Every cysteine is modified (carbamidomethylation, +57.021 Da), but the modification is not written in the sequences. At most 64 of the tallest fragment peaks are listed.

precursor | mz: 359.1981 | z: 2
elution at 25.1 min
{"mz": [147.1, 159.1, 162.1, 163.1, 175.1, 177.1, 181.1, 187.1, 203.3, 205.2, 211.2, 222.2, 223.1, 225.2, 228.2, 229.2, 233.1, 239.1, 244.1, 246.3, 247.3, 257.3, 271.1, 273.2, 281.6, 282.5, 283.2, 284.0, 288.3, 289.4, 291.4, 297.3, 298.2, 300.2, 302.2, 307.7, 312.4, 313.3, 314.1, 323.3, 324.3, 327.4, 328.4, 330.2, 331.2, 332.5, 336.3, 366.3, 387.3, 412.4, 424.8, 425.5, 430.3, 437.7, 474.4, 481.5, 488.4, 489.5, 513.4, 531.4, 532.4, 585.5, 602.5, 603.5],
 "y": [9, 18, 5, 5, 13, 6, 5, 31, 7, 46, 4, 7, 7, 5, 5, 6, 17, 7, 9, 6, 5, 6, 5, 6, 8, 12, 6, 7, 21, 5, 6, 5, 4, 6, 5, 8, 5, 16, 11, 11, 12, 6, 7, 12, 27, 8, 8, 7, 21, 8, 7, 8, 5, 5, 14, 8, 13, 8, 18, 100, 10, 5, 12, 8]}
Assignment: DAGSVLR
How sure: 0.99
Modifications: none; Theoretical neutral mass: 716.3817 Da; Backbone bonds with an ion: 6 of 6; From protein: Histidine ammonia-lyase (TCDM_05967, V5BD20); Position in protein: 75-81; Observed mass: 716.382 Da; Stretches of unproven order: none
Peak annotations:
a2 159.1
y1 175.1
b2 187.1
b3 244.1
y2 288.3
b4 331.2
y3 387.3
b5 430.3
y4 474.4
y5-H2O 513.4
y5 531.4
y5 isotope 532.4
y6 602.5

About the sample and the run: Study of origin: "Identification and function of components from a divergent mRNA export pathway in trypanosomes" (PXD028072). Origin (species): Trypanosoma cruzi Dm28c. Digestion of the proteins employed trypsin. Data were collected on LTQ Orbitrap XL ETD. Fragment masses are of low resolution, good to about 0.5 m/z.